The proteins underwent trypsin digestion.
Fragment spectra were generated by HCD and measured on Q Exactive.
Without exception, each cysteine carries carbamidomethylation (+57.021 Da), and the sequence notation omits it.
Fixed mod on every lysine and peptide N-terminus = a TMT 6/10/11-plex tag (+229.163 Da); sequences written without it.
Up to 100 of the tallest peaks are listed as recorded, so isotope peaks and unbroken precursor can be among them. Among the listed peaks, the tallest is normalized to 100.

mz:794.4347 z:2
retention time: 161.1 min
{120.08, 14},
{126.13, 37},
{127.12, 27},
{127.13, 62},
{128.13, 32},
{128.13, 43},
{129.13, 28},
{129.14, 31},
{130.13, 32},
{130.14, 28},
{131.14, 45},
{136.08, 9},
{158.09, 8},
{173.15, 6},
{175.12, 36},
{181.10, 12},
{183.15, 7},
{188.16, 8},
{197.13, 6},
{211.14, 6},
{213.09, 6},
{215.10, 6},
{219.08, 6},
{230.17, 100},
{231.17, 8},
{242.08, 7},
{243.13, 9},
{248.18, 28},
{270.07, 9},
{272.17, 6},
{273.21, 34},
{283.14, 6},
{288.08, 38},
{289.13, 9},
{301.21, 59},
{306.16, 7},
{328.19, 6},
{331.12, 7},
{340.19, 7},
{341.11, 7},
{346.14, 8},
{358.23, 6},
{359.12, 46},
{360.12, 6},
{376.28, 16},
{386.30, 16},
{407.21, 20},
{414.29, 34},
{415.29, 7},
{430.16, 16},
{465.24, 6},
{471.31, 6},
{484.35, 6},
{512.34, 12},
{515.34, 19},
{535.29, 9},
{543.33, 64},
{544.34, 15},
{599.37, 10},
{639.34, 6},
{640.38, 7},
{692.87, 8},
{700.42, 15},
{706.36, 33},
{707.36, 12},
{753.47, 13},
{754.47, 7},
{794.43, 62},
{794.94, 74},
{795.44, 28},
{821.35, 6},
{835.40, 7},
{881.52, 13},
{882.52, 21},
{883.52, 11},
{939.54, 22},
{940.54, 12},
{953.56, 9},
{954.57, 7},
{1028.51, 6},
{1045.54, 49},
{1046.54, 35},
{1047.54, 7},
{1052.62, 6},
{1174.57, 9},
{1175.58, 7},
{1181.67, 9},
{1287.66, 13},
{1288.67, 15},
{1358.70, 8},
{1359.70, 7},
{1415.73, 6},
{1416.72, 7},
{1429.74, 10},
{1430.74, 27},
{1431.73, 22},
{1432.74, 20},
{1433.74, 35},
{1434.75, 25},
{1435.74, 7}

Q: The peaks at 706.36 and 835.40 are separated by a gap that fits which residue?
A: Observed difference: 129.04. Matching residue: glutamate (E). Residue mass: 129.04.

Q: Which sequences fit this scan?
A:
#1 ALEPLEGLETMR: 99%

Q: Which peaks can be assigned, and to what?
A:
reporter ion: 126.13
reporter ion: 127.12
reporter ion: 127.13
reporter ion: 128.13
reporter ion: 128.13
reporter ion: 129.13
reporter ion: 129.14
reporter ion: 130.13
reporter ion: 130.14
reporter ion: 131.14
y1-NH3: 158.09
y1: 175.12
PL-CO internal: 183.15
PL internal: 211.14
tag ion: 230.17
tag ion isotope: 231.17
LE internal: 243.13
a1: 273.21
y2-NH3: 289.13
b1: 301.21
y2: 306.16
LEP internal: 340.19
a2: 386.30
y3: 407.21
b2: 414.29
b2 isotope: 415.29
a3: 515.34
b3: 543.33
b3 isotope: 544.34
PLEGLE internal: 639.34
b4: 640.38
y6: 706.36
y6 isotope: 707.36
b5: 753.47
b5 isotope: 754.47
p++: 794.43
p++ isotope: 794.94
p++ 2nd isotope: 795.44
y7: 835.40
b6: 882.52
b6 isotope: 883.52
b7: 939.54
b7 isotope: 940.54
y9-NH3: 1028.51
y9: 1045.54
y9 isotope: 1046.54
y9 2nd isotope: 1047.54
b8: 1052.62
y10: 1174.57
y10 isotope: 1175.58
b9: 1181.67
y11: 1287.66
y11 isotope: 1288.67